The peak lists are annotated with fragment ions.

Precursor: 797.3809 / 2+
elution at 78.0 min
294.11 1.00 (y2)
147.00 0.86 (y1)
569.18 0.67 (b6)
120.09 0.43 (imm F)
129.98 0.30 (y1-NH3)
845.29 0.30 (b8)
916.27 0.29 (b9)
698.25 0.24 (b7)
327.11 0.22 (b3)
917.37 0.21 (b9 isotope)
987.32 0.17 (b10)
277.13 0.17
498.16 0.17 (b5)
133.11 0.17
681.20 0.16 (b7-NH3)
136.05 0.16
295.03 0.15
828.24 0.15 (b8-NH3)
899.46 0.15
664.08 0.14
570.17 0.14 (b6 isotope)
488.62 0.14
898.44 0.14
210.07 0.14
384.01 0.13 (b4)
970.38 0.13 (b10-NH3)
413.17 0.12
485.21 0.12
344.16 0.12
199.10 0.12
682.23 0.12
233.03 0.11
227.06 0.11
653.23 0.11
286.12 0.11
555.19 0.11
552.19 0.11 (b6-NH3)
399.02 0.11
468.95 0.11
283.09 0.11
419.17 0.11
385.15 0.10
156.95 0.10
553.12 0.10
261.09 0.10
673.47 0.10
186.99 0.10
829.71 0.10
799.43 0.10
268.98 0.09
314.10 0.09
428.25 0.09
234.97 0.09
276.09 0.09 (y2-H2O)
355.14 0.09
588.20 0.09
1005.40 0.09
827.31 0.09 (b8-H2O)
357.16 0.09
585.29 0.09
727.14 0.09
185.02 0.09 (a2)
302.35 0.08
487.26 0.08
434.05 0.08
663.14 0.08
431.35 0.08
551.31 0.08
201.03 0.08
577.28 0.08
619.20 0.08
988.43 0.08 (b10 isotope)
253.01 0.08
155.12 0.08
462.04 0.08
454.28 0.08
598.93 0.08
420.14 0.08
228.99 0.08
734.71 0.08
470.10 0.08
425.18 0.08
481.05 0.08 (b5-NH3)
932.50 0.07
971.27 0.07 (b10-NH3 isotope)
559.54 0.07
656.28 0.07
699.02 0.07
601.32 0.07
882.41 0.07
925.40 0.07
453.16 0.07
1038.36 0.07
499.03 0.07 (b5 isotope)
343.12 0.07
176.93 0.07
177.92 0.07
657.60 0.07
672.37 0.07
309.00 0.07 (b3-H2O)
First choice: [Gln->pyro-Glu]-QTNGNAEFAASLLFQ [99%]
Theoretical neutral mass: 1592.7471 Da
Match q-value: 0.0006
Protein match: DNA damage-inducible protein 1 (DDI1, P40087)
Location: 414-428
Taxon: Saccharomyces cerevisiae

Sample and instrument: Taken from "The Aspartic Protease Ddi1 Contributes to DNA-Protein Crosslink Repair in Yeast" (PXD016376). The sample originates from Saccharomyces cerevisiae. Conditions of this sample: material: chromatin fraction. Digestion enzyme: trypsin. Note that the data were acquired on Orbitrap Fusion with HCD fragmentation. Expect fragment mass errors of up to 0.5 m/z.